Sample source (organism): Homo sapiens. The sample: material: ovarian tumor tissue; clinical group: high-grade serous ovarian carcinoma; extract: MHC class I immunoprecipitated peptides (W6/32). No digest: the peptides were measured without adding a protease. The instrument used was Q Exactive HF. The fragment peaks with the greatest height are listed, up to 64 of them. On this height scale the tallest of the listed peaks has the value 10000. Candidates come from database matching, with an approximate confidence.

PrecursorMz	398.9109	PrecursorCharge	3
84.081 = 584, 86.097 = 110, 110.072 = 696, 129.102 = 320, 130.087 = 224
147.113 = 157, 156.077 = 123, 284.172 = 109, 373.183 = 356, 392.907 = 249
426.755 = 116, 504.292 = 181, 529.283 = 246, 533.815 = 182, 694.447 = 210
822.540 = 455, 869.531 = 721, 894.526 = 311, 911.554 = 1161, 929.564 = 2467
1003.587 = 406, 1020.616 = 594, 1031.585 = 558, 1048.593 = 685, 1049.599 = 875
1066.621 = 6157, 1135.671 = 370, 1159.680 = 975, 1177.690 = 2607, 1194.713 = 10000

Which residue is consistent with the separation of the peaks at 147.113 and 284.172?
It works out to 137.059, which fits histidine (H) (residue mass 137.059).

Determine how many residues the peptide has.
Residue count: 9.

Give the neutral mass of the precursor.
M = (m/z − 1.00728) × 3 = 1193.711 Da.

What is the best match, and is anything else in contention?
1. RTDRLLRHK	0.99

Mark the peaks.
147.113 y1, 284.172 y2, 822.540 y6, 373.183 b3, 529.283 b4, 911.554 b7, 129.102 y1-H2O, 130.087 y1-NH3, 1020.616 y8-H2O, 894.526 b7-NH3, 1031.585 b8-NH3, 392.907 precursor-H2O+++, 1194.713 precursor, 84.081 immonium K-NH3, 86.097 immonium L/I, 110.072 immonium H